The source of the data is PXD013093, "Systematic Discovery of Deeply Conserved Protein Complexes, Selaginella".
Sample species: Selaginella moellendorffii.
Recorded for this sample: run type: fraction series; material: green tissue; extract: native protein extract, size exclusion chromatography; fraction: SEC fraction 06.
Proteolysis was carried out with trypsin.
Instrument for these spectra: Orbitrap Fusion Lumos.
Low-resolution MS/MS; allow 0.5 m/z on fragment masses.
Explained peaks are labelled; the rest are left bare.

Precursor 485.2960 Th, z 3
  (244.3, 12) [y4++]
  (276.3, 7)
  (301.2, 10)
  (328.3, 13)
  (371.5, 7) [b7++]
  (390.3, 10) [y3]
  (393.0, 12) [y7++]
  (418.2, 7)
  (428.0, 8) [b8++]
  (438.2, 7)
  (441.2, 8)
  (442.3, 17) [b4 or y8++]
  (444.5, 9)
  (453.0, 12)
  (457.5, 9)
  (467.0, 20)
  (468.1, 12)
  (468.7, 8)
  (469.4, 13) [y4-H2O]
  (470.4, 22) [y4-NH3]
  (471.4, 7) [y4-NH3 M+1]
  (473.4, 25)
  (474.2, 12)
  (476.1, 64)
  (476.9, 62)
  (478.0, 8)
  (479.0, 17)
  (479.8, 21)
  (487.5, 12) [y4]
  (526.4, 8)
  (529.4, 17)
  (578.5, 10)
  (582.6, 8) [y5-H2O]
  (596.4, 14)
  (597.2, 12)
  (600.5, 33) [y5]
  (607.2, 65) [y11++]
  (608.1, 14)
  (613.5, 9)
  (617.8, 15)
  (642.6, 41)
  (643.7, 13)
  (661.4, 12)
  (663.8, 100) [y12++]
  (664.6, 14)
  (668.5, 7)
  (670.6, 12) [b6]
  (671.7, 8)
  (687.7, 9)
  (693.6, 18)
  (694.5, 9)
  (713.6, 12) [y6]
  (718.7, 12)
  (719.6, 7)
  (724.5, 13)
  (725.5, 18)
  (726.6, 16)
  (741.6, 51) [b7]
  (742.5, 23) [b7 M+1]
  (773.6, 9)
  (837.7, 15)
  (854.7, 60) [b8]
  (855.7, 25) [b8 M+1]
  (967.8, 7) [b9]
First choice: KIAEEVAIIPSKR [99%]
Modified residues: none
Chemical formula: C65H116N18O19
Theoretical neutral mass: 1452.8664 Da
Explained intensity: 44%
From protein: 40S ribosomal protein S17 (SELMODRAFT_228129, D8RLW3)
Organism: Selaginella moellendorffii
Neutral mass: 1452.866 Da